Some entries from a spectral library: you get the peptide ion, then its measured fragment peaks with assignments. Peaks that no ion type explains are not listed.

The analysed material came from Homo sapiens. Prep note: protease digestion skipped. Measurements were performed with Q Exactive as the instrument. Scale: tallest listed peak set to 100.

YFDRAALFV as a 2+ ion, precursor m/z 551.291
{984.497, 29} b8,{956.498, 31} a8,{938.511, 8} y8,{837.426, 100} b7,{809.431, 46} a7,{791.441, 12} y7,{724.342, 31} b6,{696.342, 6} a6
{676.413, 2} y6,{653.305, 3} b5,{582.269, 3} b4,{332.198, 2} ALF internal,{283.144, 5} a2,{265.155, 14} y2,{247.145, 4} y2-H2O,{136.076, 24} imm(Y)
Probability correct: 99%

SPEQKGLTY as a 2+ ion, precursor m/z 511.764
{935.488, 100} y8,{917.467, 27} y8-H2O,{841.440, 18} b8,{838.433, 42} y7,{823.431, 25} b8-H2O,{820.424, 21} y7-H2O,{740.394, 25} b7,{723.370, 5} b7-NH3
{722.382, 7} b7-H2O,{712.395, 11} a7,{709.386, 26} y6,{691.379, 9} y6-H2O,{653.364, 13} PEQKGL internal,{627.312, 12} b6,{609.302, 5} b6-H2O,{581.334, 26} y5
{570.292, 8} b5,{563.321, 3} y5-H2O,{540.279, 3} PEQKG internal,{502.756, 5} parent-H2O++,{443.225, 4} EQKG internal,{442.193, 9} b4,{421.225, 5} b8++,{400.257, 4} KGLT internal
{355.162, 8} PEQ internal,{314.134, 11} b3,{296.124, 8} b3-H2O,{283.129, 47} y2,{272.160, 3} GLT internal,{265.118, 7} y2-H2O,{258.109, 4} EQ internal,{240.099, 3} EQ-H2O internal
{227.102, 12} PE internal,{215.139, 3} LT internal,{199.108, 8} PE-CO internal,{185.092, 38} b2,{182.081, 55} y1,{171.113, 3} GL internal,{157.097, 40} a2,{143.118, 3} GL-CO internal
{136.076, 28} imm(Y)
Probability correct: 99%

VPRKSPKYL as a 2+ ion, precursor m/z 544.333
{1087.664, 100} parent,{988.599, 5} y8,{956.566, 46} b8,{938.555, 33} b8-H2O,{928.572, 10} a8,{793.505, 53} b7,{775.487, 1} b7-H2O,{694.434, 5} PRKSPK internal
{568.355, 3} b5,{550.346, 1} b5-H2O,{520.315, 1} y4,{481.324, 1} b4,{295.165, 8} y2,{226.155, 3} PK internal,{136.075, 6} imm(Y)
Probability correct: 99%